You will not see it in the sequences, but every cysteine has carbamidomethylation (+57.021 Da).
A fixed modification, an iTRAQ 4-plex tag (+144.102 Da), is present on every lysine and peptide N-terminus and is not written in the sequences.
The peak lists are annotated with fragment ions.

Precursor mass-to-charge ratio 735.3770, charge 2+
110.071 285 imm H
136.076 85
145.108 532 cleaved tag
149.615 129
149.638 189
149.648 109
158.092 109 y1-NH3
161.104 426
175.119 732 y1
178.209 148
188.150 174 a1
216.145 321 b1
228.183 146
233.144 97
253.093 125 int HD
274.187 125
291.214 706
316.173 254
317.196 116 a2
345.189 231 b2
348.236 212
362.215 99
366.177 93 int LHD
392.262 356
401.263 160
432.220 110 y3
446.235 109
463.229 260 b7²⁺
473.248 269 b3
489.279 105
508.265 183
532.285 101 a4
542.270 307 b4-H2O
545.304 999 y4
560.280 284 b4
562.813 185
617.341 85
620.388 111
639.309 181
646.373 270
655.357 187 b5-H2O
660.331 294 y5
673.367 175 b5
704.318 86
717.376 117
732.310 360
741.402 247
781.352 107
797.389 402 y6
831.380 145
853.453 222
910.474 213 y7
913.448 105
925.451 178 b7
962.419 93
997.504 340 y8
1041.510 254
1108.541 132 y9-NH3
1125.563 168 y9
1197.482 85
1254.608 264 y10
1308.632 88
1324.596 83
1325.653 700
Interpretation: AEQSLHDLQER
Confidence in the match: 0.99
Modifications: only the fixed ones; Formula: C58[13C]3H100N19[15N]O22; Monoisotopic mass: 1468.7392 Da; Matched intensity: 51%; Backbone bonds with an ion: 9 of 10; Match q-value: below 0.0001; From protein: Stromal interaction molecule 1 (Stim1, P70302); Residues: 254-264; Organism: Mus musculus; Order not fixed by the main ion series: Q9-E10

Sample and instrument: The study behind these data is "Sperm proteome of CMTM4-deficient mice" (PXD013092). Sample origin: Mus musculus. Sample details: material: sperm; itraq mix: Cmtm4 knockout and wild type. The digesting enzyme was trypsin. Measured on Q Exactive.